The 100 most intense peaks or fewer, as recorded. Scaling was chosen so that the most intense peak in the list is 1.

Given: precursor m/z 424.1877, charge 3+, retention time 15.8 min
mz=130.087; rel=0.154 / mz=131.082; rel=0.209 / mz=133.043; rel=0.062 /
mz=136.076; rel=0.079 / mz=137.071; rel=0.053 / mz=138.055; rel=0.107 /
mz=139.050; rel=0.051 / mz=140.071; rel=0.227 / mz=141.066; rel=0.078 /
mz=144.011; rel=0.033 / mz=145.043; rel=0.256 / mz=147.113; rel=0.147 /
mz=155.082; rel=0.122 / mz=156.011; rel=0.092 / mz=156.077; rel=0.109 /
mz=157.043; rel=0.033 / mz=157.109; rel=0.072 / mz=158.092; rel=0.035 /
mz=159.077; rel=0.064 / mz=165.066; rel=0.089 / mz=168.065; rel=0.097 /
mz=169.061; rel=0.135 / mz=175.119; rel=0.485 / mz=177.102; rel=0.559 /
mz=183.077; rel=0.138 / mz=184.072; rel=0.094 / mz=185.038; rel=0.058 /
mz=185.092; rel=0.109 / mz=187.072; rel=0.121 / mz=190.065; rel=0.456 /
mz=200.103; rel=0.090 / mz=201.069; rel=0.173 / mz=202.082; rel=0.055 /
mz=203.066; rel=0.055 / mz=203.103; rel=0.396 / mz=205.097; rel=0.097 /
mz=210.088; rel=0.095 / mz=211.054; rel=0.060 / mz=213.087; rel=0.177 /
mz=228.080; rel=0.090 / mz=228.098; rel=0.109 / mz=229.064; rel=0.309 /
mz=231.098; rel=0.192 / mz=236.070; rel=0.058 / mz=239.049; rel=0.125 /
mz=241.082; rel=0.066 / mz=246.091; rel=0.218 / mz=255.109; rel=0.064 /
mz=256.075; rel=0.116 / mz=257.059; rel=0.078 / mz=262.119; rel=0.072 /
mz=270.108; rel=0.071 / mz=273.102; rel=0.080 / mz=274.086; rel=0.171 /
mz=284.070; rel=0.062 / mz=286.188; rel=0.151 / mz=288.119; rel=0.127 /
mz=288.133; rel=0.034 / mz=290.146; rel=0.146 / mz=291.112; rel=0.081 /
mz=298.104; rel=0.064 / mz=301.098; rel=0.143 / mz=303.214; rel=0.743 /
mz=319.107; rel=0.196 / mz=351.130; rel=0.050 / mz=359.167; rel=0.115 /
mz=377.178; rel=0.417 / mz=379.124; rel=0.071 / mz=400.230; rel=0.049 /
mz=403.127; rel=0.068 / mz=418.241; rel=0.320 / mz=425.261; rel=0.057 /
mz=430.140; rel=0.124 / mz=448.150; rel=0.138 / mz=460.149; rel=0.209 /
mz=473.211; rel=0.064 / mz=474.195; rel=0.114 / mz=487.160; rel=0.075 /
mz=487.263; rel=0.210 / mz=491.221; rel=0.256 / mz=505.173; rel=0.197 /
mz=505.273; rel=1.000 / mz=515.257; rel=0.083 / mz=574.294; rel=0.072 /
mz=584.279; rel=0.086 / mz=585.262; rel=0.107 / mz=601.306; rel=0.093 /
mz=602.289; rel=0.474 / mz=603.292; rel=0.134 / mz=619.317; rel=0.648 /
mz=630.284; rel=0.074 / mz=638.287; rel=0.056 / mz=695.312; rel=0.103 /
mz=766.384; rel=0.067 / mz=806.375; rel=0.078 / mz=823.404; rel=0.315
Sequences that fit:
1. [+57.0215]-C[+57.0215]TEGFNSDRK, likely
Precursor neutral mass: 1269.541 Da
Ions assigned:
505.273 → y4+
303.214 → y2+
619.317 → y5+
602.289 → y5-NH3+
190.065 → a1+
418.241 → y3+
823.404 → y7+
487.263 → y4-H2O+
505.173 → b4+
319.107 → b2+
130.087 → y1-NH3+
286.188 → y2-NH3+
147.113 → y1+
301.098 → b2-H2O+
448.150 → b3+
603.292 → y5-NH3+ isotope
288.119 → internal-TEG
430.140 → b3-H2O+
359.167 → internal-SDR
601.306 → y5-H2O+
291.112 → a2+
806.375 → y7-NH3+
487.160 → b4-H2O+
270.108 → internal-TEG-H2O
766.384 → y6+
473.211 → internal-NSDR
133.043 → immonium C(cam)
400.230 → y3-H2O+

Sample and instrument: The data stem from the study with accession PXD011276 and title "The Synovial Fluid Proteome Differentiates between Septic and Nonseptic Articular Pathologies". The sample analysed here came from Equus caballus. Recorded for this sample: material: synovial fluid; health: healthy; collection: post mortem, abattoir; extract: ProteoMiner low-abundance protein enrichment, on-bead tryptic digest. Proteolytic enzyme: trypsin. Spectra from Q Exactive.